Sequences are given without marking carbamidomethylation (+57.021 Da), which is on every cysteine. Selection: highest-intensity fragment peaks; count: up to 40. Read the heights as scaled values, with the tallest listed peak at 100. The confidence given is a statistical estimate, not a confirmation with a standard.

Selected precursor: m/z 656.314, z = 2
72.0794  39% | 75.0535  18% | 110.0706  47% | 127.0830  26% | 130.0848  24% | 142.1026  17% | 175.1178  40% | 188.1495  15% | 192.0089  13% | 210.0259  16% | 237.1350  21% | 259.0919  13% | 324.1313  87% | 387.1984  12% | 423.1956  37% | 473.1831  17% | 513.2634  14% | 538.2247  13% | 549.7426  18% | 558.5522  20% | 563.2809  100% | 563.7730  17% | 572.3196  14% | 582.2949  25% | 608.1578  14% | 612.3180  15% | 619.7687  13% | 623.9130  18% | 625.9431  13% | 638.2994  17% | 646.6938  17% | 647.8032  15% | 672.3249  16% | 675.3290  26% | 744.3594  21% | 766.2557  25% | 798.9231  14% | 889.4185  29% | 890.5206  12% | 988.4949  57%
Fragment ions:
immonium V: 72.0794
immonium H: 110.0706
y(1): 175.1178
internal-HV: 237.1350
internal-EE: 259.0919
b(3): 324.1313
b(4): 423.1956
internal-DVEE: 473.1831
b(5): 538.2247
y(9)++: 563.2809
precursor-NH3++: 647.8032
y(5): 675.3290
y(7): 889.4185
y(8): 988.4949
Putative peptide: GEHVDVEELER, 99%
Modifications: none
Monoisotopic mass: 1310.6103 Da
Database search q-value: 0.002
Taxon: Haloferax mediterranei
Order not fixed by the main ion series: G1-E2, E7-E10

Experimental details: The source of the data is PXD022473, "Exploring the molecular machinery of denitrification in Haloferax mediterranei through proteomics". The material is from Haloferax mediterranei ATCC 33500. Recorded for this sample: strain: R-4 (ATCC 33500); material: membrane fraction (detergent micelles); genotype: wild type; treatment: anaerobic with 50 mM nitrate (denitrifying); time: 6 days anaerobic incubation; medium: 20% salt water with 0.5% yeast extract; extract: Triton X-100 solubilised membrane proteins; method: reversed-phase peptide LC, positive ESI QTOF, Auto MS/MS. The enzyme used for digestion was trypsin. Fragmentation was done with CID.